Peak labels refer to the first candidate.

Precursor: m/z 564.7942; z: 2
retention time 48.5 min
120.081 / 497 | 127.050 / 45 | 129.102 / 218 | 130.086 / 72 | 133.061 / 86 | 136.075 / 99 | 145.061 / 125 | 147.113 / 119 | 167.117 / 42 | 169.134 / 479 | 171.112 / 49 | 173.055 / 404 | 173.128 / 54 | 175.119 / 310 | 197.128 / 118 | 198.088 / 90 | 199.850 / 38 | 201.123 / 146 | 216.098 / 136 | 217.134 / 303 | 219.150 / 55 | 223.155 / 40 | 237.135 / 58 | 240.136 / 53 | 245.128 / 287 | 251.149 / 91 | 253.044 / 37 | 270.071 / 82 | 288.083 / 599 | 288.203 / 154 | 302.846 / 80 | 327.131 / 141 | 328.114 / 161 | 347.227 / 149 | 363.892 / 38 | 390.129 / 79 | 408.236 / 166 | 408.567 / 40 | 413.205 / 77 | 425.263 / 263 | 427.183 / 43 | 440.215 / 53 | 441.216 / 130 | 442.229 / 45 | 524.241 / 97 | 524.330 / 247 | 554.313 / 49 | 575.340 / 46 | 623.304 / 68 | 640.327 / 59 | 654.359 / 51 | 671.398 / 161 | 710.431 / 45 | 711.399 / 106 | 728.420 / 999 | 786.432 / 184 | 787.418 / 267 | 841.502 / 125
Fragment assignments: y1+ +R = 175.119; y2+ +L = 288.203; y3+ +H = 425.263; y4+ +V = 524.330; y5+ +F = 671.398; y6+ +G = 728.420; y7+ +I = 841.502; b2+ +DG = 173.055; b3+ +D = 288.083; y3-NH3+ = 408.236; y6-NH3+ = 711.399; b3-H2O+ = 270.071; a2+ = 145.061; int(IG) = 171.112; int(HL-CO) = 223.155; int(VH) = 237.135; int(HL) = 251.149; imm(F) = 120.081
Candidate: DGDIGFVHLR, probability 0.99
Molecular formula: C50H77N15O15 | Theoretical neutral mass: 1127.5724 Da | Backbone bonds with an ion: 8 of 9 | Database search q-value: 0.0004 | Termini: one end was not made by the enzyme

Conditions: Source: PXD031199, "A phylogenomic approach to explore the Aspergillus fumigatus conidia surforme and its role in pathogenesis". Sample details: material: conidial surface peptides (trypsin shaving); medium: potato dextrose agar. Proteins were proteolysed with trypsin. The instrument used was Q Exactive HF.